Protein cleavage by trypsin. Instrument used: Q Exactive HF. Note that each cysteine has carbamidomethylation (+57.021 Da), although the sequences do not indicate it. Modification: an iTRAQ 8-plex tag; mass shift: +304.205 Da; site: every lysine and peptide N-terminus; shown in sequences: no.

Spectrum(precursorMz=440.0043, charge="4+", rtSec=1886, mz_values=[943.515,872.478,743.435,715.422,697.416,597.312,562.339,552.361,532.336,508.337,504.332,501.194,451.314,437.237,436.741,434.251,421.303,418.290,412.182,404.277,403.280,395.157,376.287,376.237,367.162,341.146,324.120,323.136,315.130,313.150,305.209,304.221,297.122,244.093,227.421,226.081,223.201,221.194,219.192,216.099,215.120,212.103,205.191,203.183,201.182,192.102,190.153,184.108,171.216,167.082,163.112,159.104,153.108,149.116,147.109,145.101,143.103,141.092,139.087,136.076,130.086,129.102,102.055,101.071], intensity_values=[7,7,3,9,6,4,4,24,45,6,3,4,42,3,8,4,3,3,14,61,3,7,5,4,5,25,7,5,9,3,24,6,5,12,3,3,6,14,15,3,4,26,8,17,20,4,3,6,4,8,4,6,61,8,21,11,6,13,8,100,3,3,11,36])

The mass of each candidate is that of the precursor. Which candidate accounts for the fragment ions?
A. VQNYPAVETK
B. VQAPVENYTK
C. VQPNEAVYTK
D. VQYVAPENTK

C, i.e. VQPNEAVYTK.

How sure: almost certain, 99%
Matched peaks:
m/z 451.31: y1
m/z 552.36: y2
m/z 715.42: y3
m/z 404.28: b1
m/z 532.34: b2
m/z 743.44: b4
m/z 872.48: b5
m/z 943.52: b6
m/z 697.42: y3-H2O
m/z 376.29: a1
m/z 315.13: int NEA
m/z 412.18: int PNEA
m/z 101.07: immonium Q
m/z 102.06: immonium E
m/z 136.08: immonium Y
m/z 305.21: cleaved tag